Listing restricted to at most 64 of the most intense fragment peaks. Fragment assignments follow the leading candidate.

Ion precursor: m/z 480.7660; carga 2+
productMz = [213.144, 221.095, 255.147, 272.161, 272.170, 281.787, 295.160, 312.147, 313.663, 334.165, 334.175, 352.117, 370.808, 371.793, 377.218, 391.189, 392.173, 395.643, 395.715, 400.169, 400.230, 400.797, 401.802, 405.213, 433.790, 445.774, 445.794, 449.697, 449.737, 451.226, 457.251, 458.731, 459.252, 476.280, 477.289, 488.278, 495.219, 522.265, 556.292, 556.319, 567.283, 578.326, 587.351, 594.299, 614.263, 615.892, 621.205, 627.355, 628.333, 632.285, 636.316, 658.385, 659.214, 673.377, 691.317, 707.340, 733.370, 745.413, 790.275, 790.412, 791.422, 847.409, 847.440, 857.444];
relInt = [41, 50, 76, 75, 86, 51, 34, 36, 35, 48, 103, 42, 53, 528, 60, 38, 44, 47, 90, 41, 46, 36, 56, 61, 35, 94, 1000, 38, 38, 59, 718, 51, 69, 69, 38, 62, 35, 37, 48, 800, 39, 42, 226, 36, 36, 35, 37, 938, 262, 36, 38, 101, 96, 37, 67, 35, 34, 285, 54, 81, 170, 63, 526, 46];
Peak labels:
| m/z | ion |
|---|---|
| 272.17 | y2 |
| 400.23 | y3 |
| 457.25 | y4 |
| 556.32 | y5 |
| 627.36 | y6 |
| 790.41 | y7 |
| 395.72 | y7^2 |
| 847.44 | y8 |
| 334.18 | b3 |
| 405.21 | b4 |
| 255.15 | y2-NH3 |
| 377.22 | a4 |
Proposed peptide: LGYAVGQPR
Reliability: confident, 99%
Modifications: none; Precursor mass error: -1.5 ppm; Bond coverage: 7 of 8; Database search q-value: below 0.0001; Source protein: TonB-dependent receptor (CCNA_03574, A0A0H3CDQ6); Residues: 782-790; Measured neutral mass: 959.517 Da

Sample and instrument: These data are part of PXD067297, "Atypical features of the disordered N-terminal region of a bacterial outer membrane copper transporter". Sample: Caulobacter vibrioides NA1000. Sample conditions: strain: NA1000; medium: PYE. The protein sample was treated with trypsin for digestion. The mass spectrometer used for acquisition was timsTOF Pro.